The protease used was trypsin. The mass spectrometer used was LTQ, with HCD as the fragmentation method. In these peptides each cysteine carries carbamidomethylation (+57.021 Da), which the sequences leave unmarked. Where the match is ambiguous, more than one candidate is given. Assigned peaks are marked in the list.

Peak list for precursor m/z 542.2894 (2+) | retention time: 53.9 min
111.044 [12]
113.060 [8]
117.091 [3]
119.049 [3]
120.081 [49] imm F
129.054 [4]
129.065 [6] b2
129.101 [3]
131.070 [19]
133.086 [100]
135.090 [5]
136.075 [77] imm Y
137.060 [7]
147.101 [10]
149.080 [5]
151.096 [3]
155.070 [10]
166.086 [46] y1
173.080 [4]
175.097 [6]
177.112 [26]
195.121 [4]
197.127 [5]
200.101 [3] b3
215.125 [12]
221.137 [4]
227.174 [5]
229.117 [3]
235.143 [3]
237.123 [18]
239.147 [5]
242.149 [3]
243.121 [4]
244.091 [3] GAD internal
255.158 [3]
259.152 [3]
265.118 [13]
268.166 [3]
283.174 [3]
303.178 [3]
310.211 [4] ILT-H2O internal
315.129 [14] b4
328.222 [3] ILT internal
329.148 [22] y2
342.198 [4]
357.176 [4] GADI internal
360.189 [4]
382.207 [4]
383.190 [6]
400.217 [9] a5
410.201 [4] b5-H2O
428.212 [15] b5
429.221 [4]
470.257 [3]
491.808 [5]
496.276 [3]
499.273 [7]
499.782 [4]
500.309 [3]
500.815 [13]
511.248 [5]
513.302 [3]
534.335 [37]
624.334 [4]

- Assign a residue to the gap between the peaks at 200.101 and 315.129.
  The two peaks differ by 115.028; this matches aspartate (D), residue mass 115.027.

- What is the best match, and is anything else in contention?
  AGADIILTYF, 95%

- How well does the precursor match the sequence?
  The expected m/z is 542.2897, making the error -0.5 ppm.

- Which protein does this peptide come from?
  Delta-aminolevulinic acid dehydratase 1, chloroplastic (HEMB1, Q9SFH9), residues 408 to 417; the same sequence is also encoded elsewhere (other genes: 4).

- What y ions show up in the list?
  y1 and y2.

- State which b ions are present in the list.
  b2, b3, b4 and b5.